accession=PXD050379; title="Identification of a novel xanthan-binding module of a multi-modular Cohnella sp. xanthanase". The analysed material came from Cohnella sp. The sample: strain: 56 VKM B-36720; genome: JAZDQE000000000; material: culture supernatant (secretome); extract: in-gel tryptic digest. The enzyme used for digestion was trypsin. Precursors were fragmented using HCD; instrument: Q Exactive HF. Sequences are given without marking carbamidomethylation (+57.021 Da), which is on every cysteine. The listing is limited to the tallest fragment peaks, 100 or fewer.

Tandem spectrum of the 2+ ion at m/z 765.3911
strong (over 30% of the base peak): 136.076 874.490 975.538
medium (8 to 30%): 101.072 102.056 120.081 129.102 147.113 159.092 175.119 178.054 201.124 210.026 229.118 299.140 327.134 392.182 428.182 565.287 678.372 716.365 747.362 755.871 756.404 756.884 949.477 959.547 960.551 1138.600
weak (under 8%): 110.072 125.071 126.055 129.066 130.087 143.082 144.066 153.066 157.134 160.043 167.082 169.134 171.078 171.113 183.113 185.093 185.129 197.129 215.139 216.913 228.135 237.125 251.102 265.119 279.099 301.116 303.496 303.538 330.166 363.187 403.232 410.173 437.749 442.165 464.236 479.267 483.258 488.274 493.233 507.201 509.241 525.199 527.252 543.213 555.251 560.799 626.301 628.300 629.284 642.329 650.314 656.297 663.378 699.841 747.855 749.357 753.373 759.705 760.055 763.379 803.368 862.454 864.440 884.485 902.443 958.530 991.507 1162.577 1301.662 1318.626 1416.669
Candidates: {"LDYYTPVLTTSEK": "99%"}
Modified residues: none
Formula: C70H108N14O24
Bond coverage: 9 of 12
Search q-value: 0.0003
From protein: ABC transporter substrate-binding protein (KB449_15120, A0ABT6THI5)
Location: 245-257
Residues the ladder does not order: L1-D2, P6-V7, S11-E12
Annotation: 147.113 y1, 363.187 y3, 464.236 y4, 565.287 y5, 678.372 y6, 874.490 y8, 437.749 y8(2+), 975.538 y9, 488.274 y9(2+), 1138.600 y10, 1301.662 y11, 229.118 b2, 392.182 b3, 555.251 b4, 656.297 b5, 129.102 y1-18, 130.087 y1-17, 479.267 y9-18(2+), 560.799 y10-18(2+), 642.329 y11-18(2+), 699.841 y12-18(2+), 201.124 a2, 527.252 a4, 628.300 a5, 756.884 prec-17(2+), 169.134 internal PV-28, 197.129 internal PV, 215.139 internal LT, 237.125 internal YT-28, 251.102 internal DY-28, 265.119 internal YT, 279.099 internal DY, 299.140 internal YY-28, 327.134 internal YY, 410.173 internal YYT-18, 428.182 internal YYT, 543.213 internal DYYT, 102.056 E immonium, 136.076 Y immonium